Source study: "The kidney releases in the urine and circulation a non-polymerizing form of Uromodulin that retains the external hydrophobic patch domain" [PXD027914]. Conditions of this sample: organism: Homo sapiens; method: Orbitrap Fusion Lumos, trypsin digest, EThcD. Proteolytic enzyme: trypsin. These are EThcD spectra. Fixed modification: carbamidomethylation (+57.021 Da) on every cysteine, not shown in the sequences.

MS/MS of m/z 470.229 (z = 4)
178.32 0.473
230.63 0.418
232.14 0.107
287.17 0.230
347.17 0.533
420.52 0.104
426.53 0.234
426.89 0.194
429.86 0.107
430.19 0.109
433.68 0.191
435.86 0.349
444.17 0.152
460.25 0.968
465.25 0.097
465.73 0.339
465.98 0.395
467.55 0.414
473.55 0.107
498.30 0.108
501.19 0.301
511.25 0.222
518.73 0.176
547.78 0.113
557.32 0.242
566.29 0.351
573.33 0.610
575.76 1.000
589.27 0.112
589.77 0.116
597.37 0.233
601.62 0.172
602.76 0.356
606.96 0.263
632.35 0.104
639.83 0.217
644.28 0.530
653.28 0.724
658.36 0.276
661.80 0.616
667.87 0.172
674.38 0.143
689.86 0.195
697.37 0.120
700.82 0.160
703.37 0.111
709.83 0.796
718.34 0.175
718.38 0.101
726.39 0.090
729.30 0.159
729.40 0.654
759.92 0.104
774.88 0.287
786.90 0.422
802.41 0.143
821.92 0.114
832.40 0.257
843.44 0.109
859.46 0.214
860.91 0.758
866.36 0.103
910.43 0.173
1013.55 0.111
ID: ECHGDIHLGNATLIDGR 0.99
Mods: only the fixed ones
Chemical formula: C77H124N26O27S
Theoretical neutral mass: 1876.8850 Da
Order not fixed by the main ion series: E1-C2, L8-G9
Assignments: 230.63: y4++; 232.14: y2; 287.17: y5++; 347.17: y3; 433.68: c7++; 435.86: b12+++; 444.17: c3; 460.25: y4; 465.73: prec-H2O++++; 465.98: prec-NH3++++; 473.55: b13+++; 501.19: c4; 511.25: b14+++; 518.73: c9++; 557.32: z5; 573.33: y5; 575.76: c10++; 602.76: b11++; 632.35: z12++; 644.28: b12-H2O++; 653.28: b12++; 658.36: z6; 661.80: c12++; 674.38: y6; 689.86: z13++; 700.82: b13-H2O++; 709.83: b13++; 718.34: c13++; 718.38: z14++; 726.39: y14++; 729.30: c6; 729.40: z7; 774.88: c14++; 786.90: z15++; 832.40: c15++; 843.44: z8; 859.46: y8; 860.91: c16++; 866.36: c7; 1013.55: z10